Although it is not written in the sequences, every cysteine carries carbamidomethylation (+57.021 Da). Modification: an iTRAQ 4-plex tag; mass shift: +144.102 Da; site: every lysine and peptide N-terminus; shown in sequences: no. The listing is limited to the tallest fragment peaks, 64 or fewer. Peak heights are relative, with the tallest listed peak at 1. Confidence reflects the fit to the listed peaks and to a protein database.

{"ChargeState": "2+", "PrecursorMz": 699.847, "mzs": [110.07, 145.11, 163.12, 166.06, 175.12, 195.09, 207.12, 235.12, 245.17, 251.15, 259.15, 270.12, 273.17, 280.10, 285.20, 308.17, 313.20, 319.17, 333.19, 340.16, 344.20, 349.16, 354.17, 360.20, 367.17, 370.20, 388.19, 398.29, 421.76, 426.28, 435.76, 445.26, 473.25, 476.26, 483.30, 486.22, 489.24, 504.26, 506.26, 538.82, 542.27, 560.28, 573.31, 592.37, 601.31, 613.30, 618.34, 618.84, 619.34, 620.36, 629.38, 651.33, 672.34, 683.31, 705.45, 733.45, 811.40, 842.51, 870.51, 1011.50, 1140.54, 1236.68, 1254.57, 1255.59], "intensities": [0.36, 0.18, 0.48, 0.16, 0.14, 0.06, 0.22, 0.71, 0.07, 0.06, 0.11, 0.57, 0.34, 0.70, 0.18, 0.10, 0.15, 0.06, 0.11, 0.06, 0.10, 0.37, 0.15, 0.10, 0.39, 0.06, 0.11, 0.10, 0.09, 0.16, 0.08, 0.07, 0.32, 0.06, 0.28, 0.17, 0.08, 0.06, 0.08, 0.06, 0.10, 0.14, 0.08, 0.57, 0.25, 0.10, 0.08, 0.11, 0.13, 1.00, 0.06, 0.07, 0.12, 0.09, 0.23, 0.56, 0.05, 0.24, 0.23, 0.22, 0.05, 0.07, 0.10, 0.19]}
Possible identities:
1. NEPQNPGANSAR	90%
PTMs: only the fixed ones
Intensity explained: 10%
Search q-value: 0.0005
Protein: Ras-related protein Rab-5A (Rab5a, Q9CQD1)
Observed mass: 1397.679 Da
Identified fragments: 145.11 is cleaved tag, 175.12 is y1, 259.15 is b1, 333.19 is y3, 360.20 is a2, 388.19 is b2, 613.30 is b4, 672.34 is y7, 1011.50 is y10, 1140.54 is y11

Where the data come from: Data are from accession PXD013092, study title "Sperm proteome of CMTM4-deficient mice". Species of origin: Mus musculus. Sample conditions: material: sperm; itraq mix: Cmtm4 knockout and wild type. Protease for the digest: trypsin. The measurements were made on Q Exactive.